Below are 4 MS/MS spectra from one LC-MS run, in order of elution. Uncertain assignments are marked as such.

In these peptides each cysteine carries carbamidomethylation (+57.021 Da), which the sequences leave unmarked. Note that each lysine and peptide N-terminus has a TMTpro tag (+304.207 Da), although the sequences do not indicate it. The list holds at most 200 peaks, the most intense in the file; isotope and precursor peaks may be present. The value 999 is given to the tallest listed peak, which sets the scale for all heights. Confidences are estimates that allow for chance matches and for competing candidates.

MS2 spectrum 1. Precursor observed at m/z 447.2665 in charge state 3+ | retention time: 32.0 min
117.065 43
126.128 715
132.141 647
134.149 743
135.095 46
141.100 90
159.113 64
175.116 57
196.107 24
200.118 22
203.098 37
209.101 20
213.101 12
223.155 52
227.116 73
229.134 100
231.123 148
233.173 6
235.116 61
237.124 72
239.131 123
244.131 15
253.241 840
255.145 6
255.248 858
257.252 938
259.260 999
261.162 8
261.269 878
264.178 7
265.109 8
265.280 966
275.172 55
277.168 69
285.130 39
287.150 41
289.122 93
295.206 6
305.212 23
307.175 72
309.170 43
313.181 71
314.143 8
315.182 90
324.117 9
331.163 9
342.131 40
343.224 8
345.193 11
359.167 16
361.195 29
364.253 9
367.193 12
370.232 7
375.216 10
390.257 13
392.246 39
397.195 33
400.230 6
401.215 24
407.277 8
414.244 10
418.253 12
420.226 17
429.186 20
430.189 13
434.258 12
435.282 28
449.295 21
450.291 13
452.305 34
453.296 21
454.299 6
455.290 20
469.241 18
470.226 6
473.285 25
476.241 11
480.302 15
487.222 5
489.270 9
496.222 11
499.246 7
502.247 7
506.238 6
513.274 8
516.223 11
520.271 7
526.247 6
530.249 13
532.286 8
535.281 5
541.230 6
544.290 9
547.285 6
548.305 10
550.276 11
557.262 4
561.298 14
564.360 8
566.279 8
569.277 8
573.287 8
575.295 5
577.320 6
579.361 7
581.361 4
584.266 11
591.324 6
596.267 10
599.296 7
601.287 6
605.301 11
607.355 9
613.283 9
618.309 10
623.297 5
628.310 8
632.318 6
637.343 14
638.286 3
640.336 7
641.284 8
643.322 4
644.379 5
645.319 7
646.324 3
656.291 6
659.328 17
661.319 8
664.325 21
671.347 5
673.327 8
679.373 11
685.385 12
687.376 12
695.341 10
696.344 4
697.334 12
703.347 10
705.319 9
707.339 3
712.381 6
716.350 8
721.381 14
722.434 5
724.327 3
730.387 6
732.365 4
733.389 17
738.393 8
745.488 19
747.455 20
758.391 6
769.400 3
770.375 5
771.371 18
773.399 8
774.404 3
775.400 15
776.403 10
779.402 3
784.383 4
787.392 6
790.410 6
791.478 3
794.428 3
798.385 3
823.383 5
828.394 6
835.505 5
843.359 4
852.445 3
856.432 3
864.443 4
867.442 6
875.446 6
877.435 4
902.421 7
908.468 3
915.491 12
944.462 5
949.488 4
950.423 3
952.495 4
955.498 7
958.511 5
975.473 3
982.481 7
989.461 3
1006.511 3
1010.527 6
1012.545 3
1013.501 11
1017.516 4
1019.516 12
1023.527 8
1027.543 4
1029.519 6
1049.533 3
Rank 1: unassigned
Measured neutral mass: 1338.778 Da

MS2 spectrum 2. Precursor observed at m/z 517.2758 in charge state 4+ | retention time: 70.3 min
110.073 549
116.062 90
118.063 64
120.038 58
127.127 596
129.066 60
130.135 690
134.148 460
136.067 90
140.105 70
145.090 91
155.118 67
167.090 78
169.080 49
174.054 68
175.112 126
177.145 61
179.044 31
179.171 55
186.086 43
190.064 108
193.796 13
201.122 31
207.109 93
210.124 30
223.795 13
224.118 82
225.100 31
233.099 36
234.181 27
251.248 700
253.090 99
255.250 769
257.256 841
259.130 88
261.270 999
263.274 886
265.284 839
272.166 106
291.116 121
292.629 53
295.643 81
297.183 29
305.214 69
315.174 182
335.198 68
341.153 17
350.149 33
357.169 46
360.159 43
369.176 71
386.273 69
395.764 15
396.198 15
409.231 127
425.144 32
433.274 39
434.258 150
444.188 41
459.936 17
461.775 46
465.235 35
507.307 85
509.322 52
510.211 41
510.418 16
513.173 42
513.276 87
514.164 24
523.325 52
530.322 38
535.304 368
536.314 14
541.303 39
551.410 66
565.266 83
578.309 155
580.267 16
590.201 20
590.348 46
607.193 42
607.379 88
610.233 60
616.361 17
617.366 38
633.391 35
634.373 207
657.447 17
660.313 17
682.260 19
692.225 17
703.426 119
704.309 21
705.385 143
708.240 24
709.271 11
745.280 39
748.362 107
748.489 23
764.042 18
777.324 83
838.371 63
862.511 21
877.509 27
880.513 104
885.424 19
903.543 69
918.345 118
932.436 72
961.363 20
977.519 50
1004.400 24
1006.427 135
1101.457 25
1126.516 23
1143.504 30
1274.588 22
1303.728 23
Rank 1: unknown
Measured neutral mass: 2065.074 Da

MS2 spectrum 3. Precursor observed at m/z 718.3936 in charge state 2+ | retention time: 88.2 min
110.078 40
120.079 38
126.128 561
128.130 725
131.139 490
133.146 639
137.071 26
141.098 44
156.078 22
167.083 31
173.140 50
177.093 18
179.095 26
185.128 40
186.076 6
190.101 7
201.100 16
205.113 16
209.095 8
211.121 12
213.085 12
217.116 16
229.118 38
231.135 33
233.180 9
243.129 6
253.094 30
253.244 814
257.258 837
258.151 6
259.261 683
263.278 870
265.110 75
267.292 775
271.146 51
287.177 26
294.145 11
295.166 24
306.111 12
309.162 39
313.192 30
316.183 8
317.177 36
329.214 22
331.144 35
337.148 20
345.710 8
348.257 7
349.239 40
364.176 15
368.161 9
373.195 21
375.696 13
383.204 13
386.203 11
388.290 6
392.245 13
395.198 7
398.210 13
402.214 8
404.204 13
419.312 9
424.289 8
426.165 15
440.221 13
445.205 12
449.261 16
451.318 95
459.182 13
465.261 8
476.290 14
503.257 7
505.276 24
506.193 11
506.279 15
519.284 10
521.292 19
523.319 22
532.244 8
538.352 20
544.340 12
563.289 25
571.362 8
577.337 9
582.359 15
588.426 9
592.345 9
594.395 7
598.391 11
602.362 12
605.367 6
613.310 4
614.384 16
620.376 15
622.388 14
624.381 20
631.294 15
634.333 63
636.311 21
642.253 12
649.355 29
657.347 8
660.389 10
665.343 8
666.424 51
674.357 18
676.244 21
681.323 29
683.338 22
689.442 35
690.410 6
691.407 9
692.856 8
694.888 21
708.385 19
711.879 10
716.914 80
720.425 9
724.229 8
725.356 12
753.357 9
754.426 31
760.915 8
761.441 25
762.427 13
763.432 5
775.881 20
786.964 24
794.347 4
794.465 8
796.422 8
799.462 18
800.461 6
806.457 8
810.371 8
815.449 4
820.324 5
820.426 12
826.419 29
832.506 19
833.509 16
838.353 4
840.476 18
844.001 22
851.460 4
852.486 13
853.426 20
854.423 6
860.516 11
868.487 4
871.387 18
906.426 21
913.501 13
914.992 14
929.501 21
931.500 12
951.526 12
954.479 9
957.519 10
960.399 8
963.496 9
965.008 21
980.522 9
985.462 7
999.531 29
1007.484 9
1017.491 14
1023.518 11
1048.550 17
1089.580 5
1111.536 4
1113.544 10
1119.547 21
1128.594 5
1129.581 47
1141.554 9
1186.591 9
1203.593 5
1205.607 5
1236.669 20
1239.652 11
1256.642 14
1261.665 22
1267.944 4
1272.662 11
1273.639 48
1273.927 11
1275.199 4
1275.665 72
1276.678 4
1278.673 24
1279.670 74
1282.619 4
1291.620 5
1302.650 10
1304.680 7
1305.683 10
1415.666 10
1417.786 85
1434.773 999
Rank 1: unknown
Measured neutral mass: 1434.773 Da

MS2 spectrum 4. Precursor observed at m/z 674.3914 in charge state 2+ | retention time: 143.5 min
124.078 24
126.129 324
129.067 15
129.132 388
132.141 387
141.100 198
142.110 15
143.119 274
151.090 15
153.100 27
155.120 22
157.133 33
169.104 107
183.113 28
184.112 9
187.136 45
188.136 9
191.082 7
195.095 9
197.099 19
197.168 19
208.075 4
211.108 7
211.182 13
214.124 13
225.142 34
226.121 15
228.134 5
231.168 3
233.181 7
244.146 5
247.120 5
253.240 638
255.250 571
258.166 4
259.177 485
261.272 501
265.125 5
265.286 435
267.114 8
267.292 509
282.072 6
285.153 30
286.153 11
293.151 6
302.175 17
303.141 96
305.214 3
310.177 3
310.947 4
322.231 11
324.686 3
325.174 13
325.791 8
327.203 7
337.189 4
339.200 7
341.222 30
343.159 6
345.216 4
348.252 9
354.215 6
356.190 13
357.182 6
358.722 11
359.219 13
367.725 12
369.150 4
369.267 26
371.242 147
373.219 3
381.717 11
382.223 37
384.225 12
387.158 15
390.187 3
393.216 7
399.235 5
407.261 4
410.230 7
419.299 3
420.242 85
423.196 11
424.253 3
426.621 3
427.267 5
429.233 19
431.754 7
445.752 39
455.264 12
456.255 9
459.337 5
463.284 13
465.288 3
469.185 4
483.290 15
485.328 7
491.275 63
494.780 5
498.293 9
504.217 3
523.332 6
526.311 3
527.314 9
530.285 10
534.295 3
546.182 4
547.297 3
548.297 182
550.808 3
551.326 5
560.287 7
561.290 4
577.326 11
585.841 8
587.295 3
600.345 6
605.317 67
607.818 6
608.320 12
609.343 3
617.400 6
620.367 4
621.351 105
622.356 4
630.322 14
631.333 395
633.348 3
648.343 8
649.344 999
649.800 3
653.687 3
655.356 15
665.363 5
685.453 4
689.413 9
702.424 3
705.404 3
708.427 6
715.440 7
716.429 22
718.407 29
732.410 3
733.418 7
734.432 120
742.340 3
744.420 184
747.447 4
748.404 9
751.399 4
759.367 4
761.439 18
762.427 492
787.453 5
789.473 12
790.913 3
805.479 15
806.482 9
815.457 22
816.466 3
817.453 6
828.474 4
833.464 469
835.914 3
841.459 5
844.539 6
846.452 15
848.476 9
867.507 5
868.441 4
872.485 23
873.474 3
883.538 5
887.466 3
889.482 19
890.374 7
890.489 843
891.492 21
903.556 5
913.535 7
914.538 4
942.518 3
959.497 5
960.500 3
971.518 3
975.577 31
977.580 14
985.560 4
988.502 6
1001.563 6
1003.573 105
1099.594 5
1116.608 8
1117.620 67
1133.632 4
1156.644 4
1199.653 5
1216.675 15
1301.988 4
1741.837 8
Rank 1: unidentified
Measured neutral mass: 1346.768 Da

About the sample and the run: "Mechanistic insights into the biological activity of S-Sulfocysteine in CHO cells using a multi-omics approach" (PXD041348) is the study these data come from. Species: Cricetulus griseus. Conditions of this sample: run type: fraction series; strain: CHO-K1 GS; material: cells; extract: tryptic peptides, high pH reversed-phase fraction; fraction: fraction 2. Cleaved with trypsin. MS/MS acquired on timsTOF Pro.